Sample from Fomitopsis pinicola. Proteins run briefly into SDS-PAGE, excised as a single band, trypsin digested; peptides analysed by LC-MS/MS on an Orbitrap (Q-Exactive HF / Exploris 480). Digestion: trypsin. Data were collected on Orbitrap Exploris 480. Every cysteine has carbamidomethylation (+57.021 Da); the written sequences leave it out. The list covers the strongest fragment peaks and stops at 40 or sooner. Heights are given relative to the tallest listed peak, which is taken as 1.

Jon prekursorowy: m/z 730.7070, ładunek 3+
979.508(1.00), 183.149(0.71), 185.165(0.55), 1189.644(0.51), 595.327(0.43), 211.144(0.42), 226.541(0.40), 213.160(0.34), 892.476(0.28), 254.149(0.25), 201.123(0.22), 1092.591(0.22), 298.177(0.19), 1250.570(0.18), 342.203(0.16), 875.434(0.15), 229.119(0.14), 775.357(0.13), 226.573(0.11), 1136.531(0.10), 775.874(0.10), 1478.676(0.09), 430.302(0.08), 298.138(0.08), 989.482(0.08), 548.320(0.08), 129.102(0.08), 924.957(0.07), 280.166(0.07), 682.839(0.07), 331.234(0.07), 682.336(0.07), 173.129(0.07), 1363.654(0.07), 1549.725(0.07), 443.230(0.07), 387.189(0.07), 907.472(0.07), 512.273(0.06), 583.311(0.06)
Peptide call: IVEVSLADLNNDEEQAFRK
Match confidence: near certain
Mods: none | Chemical formula: C94H152N26O34 | Error: +1.3 ppm | Bond coverage: 9 of 18 | Precursor neutral mass: 2189.099 Da
Explained peaks: a2 = 185.17; b2 = 213.16; y10 = 1250.57; b3 = 342.20; y15^2 = 875.43; y13^2 = 775.36; y9 = 1136.53; y12 = 1478.68; y17^2 = 989.48; y1-H2O = 129.10; y16^2 = 924.96; y11^2 13C = 682.84; y11^2 = 682.34; y11 = 1363.65; y13 = 1549.73; internal SLAD = 387.19; y7 = 907.47
Another precursor seems to contribute: GTLPISYPSDVLAK, charge 2, m/z 730.90; its peaks: y3 = 331.23; y4 = 430.30; y8 = 892.48; y9 = 979.51; y10 = 1092.59; y11 = 1189.64